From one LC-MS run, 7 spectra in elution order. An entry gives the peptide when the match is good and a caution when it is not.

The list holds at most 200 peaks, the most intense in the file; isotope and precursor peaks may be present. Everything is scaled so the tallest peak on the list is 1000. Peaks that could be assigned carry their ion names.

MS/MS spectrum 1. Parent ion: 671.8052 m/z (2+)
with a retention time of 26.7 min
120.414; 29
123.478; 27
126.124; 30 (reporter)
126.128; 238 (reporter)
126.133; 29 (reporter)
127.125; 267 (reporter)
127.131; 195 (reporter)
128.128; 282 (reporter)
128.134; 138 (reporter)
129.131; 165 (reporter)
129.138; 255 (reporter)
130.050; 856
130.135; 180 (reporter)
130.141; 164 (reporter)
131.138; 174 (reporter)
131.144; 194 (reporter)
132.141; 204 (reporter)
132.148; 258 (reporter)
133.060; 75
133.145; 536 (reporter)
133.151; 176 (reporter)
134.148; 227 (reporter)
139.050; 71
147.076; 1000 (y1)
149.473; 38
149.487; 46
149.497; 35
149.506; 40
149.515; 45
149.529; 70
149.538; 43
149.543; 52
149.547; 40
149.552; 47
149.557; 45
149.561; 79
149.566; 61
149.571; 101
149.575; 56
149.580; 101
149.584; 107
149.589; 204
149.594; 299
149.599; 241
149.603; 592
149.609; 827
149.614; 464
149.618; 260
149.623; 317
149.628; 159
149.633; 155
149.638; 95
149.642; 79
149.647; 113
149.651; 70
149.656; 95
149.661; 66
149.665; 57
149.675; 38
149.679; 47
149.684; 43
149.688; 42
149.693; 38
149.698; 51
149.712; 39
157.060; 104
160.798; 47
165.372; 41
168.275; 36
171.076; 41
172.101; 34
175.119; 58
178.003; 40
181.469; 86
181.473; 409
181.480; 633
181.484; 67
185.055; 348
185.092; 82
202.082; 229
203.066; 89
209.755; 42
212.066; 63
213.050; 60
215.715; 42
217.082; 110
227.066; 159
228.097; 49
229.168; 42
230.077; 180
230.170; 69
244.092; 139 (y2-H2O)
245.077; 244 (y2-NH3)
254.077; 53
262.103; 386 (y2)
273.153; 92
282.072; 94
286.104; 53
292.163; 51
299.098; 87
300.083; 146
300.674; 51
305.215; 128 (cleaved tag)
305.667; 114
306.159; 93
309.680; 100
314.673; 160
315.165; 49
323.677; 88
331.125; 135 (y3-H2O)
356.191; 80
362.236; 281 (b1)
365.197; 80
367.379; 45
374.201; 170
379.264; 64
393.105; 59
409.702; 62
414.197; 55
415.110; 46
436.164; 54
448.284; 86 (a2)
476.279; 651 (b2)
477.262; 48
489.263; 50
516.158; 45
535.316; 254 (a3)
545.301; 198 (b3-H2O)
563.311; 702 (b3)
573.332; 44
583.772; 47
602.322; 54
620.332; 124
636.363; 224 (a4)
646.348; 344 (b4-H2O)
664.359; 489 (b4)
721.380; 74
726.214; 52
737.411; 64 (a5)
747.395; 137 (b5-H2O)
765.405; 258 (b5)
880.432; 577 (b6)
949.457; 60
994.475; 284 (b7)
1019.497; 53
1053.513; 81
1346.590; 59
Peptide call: (tmtpro)-GNSTTDNSDQ
Probability: 99%
Other contenders: none close
Share of listed intensity explained: 45%

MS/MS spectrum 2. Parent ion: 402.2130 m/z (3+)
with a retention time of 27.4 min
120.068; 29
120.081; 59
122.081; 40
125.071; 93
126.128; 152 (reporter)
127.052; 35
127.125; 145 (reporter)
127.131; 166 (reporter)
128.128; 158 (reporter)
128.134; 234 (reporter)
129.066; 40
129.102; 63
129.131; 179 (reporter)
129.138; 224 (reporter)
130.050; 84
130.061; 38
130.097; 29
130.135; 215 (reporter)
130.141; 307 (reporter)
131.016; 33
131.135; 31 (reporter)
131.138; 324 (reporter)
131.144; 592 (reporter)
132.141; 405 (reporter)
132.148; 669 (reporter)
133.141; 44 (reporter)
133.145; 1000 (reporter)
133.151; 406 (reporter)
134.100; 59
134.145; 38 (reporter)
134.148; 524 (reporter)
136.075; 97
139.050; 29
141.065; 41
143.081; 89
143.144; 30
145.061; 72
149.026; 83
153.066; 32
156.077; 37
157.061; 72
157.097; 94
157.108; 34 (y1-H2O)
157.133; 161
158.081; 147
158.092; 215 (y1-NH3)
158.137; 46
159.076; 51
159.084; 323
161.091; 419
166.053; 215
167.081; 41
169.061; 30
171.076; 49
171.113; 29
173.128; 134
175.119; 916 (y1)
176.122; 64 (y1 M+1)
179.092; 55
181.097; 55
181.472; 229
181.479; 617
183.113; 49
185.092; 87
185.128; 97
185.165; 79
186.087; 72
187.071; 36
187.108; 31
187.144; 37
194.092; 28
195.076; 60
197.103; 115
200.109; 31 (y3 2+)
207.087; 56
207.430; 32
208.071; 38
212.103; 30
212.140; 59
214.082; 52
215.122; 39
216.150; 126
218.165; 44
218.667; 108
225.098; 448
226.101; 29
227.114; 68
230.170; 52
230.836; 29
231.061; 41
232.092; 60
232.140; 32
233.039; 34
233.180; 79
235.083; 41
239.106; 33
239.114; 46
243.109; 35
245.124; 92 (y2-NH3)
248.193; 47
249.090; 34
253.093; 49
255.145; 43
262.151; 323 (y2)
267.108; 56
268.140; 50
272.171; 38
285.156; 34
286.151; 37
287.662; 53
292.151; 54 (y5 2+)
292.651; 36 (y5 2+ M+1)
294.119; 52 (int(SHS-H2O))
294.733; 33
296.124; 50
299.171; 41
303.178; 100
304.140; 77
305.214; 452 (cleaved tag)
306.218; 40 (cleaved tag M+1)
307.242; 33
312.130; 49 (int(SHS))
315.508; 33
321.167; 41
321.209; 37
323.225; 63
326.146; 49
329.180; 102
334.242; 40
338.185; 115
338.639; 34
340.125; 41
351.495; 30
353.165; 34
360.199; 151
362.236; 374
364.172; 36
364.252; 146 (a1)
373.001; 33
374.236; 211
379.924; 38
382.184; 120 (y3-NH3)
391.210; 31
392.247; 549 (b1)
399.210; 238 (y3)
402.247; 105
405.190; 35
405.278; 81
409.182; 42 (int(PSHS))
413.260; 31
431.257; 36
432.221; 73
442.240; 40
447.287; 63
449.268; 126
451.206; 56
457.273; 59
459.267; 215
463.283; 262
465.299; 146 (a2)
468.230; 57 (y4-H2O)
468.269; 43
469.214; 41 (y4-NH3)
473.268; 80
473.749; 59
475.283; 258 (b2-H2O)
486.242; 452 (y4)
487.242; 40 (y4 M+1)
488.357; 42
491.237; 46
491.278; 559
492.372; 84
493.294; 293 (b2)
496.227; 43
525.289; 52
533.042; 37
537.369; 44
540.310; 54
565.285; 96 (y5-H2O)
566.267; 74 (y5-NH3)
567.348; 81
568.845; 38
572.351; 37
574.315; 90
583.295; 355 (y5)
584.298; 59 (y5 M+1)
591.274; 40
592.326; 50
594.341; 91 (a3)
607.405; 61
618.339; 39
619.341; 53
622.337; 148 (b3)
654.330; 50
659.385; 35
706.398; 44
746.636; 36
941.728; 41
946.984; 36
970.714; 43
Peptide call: (tmtpro)-STEPSHSR
Probability: 99%
Other contenders: none close
Share of listed intensity explained: 50%

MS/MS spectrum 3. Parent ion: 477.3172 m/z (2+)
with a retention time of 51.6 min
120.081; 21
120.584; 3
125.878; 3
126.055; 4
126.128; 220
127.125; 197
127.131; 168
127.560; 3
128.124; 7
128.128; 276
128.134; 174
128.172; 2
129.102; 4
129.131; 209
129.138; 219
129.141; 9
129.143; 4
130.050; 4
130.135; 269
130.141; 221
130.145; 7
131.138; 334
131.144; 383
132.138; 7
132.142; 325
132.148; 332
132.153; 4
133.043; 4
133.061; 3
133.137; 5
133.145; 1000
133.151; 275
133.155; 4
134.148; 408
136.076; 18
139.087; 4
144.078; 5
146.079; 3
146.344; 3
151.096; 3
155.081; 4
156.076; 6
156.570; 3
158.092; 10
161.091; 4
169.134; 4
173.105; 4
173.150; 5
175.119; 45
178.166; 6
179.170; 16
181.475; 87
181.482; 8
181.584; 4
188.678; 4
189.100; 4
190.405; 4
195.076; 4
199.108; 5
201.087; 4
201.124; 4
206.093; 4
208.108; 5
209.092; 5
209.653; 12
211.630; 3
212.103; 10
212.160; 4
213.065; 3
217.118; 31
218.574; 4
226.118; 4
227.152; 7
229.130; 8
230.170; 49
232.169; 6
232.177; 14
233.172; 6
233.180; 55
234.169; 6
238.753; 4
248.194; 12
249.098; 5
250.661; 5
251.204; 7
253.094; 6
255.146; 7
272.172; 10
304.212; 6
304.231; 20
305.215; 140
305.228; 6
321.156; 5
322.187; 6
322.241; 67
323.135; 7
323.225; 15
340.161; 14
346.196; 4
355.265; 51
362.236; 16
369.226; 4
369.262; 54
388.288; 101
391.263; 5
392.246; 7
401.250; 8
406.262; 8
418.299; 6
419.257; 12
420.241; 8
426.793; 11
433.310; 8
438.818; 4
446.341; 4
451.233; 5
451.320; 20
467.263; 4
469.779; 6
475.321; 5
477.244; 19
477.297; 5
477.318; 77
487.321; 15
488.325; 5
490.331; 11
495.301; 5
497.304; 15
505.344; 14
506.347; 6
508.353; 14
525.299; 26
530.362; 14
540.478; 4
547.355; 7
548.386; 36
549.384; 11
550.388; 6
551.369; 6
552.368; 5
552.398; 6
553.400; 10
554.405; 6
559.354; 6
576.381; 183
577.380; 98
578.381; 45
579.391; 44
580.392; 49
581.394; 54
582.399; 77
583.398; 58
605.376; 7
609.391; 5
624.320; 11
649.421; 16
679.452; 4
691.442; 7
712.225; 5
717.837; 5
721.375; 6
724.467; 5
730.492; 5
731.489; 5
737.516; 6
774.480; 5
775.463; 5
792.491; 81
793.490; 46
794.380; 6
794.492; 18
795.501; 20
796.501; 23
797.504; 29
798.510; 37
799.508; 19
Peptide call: unassigned

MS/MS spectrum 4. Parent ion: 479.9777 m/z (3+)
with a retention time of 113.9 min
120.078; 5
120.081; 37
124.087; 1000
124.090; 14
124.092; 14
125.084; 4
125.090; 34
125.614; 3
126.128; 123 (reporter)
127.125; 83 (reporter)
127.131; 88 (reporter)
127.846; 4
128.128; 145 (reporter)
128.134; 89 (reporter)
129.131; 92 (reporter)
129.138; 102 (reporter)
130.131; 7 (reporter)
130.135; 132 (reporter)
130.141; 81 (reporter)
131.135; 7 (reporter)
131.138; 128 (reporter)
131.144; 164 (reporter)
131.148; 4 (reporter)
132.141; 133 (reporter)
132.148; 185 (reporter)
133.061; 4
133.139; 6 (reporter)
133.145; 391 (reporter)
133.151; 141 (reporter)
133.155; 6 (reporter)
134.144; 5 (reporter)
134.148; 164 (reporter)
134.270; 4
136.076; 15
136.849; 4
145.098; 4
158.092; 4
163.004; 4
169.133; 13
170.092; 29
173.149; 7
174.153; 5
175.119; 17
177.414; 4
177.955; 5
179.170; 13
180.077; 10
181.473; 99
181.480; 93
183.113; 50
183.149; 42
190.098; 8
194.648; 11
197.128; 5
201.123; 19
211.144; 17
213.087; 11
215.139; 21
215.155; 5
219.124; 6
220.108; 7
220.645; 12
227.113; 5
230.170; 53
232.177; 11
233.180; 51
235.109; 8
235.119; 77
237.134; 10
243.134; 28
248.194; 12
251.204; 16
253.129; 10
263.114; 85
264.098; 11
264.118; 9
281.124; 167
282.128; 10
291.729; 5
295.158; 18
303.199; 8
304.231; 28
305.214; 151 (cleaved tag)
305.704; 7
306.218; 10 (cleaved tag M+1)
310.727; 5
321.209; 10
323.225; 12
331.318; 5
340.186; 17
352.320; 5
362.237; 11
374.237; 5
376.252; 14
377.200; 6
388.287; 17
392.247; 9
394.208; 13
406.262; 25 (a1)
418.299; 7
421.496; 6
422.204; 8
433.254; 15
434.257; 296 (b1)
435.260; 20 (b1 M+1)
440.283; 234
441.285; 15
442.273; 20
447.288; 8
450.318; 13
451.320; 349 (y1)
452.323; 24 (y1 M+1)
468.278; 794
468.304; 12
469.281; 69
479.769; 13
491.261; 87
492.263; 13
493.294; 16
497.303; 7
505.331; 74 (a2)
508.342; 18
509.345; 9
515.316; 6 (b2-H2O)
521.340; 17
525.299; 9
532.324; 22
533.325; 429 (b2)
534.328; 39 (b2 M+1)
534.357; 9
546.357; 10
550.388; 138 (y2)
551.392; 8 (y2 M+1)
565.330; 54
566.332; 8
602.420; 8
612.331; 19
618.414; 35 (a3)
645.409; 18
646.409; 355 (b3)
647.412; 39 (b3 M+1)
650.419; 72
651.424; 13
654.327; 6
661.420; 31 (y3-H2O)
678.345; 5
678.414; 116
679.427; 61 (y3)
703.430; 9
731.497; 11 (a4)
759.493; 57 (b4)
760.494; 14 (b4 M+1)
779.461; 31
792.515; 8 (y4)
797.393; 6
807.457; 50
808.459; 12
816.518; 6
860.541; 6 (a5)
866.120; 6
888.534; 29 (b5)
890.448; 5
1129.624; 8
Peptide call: (tmtpro)-EVLLEVK(tmtpro)
Probability: 90%
Other contenders: none close
Share of listed intensity explained: 51%

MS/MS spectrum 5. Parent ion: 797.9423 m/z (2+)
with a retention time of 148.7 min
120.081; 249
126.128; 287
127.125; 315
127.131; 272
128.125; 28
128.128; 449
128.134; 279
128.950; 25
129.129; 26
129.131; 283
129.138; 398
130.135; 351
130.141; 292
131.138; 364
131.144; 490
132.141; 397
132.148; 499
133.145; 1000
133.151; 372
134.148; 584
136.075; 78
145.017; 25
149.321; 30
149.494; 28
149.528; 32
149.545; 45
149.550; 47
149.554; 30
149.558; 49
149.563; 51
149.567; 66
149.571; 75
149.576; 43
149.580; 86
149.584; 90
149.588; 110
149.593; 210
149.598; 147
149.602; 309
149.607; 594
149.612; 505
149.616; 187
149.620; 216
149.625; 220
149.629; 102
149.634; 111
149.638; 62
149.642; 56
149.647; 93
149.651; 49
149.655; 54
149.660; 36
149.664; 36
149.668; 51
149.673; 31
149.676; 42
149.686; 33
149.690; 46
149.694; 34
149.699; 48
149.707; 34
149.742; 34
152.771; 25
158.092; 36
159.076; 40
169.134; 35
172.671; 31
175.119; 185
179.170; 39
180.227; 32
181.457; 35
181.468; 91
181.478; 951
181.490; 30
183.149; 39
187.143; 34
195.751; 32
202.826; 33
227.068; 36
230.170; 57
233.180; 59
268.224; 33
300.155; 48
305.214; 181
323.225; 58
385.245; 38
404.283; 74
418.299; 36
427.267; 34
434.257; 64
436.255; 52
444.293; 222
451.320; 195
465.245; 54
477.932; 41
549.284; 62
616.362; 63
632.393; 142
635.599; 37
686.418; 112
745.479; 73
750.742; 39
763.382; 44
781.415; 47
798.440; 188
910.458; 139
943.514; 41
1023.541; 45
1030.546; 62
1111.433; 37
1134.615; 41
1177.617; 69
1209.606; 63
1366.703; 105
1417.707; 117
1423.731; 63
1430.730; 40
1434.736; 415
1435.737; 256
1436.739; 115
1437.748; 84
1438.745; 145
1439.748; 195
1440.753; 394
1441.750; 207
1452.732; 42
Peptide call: no reliable match

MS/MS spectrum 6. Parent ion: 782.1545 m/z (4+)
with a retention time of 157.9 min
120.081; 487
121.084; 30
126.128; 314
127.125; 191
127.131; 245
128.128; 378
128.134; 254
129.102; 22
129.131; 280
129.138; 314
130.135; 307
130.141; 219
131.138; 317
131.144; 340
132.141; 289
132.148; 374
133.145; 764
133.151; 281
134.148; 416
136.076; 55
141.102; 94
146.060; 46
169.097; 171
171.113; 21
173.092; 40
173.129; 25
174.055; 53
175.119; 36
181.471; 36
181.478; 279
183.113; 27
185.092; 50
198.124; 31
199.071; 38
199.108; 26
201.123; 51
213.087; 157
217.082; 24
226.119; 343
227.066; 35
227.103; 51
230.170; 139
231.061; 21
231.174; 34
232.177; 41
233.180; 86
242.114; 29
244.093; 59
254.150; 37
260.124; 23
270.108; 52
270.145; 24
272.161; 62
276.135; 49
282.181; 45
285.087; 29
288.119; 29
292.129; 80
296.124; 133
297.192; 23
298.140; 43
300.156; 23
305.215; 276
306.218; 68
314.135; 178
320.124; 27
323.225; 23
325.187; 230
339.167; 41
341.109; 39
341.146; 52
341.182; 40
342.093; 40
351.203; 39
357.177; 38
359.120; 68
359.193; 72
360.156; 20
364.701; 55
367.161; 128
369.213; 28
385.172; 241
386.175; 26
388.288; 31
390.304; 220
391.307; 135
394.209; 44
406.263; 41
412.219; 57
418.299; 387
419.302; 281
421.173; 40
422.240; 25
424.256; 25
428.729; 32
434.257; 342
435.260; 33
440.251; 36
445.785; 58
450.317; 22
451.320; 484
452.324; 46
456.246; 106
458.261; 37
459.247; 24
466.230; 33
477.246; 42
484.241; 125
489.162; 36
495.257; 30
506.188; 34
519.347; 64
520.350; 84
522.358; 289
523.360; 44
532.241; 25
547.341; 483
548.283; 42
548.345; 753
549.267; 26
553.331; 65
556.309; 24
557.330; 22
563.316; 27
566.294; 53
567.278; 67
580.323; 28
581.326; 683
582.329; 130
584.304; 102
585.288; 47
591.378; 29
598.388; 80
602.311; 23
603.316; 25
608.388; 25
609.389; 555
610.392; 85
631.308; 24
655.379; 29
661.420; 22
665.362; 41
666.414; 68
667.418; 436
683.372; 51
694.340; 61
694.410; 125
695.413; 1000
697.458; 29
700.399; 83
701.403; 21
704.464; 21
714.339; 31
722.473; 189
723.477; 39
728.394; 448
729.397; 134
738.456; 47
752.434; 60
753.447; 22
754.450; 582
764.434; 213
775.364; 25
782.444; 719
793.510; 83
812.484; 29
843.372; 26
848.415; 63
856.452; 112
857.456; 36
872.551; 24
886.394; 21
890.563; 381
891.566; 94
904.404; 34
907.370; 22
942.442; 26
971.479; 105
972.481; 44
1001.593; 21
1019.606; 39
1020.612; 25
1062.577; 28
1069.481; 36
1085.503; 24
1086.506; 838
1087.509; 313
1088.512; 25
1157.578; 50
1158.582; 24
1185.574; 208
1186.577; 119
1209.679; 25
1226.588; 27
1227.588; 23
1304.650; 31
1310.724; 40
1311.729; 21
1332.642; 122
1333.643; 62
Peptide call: none found

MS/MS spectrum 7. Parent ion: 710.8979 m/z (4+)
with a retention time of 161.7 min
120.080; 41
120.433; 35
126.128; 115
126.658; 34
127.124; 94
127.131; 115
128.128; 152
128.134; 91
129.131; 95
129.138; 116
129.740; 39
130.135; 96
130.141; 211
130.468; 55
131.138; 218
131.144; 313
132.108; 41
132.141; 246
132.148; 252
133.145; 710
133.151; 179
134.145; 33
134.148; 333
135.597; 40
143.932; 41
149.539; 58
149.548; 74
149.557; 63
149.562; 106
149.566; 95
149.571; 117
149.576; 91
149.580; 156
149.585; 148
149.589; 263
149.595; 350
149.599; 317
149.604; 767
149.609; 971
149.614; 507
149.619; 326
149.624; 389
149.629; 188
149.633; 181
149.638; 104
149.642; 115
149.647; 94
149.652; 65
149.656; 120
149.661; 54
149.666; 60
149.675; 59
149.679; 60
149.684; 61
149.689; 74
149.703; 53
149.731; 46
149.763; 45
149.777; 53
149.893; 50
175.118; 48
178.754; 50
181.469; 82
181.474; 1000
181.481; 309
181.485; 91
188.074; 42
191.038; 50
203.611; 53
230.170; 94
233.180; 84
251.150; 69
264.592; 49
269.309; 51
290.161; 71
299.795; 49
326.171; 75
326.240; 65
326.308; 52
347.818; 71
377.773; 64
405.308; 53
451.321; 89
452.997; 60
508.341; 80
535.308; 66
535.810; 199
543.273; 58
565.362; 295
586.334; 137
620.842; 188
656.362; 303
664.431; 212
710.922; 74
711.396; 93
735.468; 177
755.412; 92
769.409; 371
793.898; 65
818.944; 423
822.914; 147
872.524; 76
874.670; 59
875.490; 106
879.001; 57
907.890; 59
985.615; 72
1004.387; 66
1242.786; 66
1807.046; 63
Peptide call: unassigned

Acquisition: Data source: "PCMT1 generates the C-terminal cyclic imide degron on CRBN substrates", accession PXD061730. The study's record names Homo sapiens and Mus musculus. Urea lysis, reduction and alkylation, methanol-chloroform precipitation, Lys-C/trypsin digestion, TMTpro 16-plex labelling, high-pH reverse-phase fractionation into 20 pooled fractions, LC-MS/MS on an Orbitrap Eclipse. The sample: run type: fraction series; material: hippocampus; tmt channels: wild type and Crbn knockout mice (4 each); fraction: 7. The peptides result from digestion with trypsin. Mass spectrometer: Orbitrap Eclipse. Fragmentation method: HCD.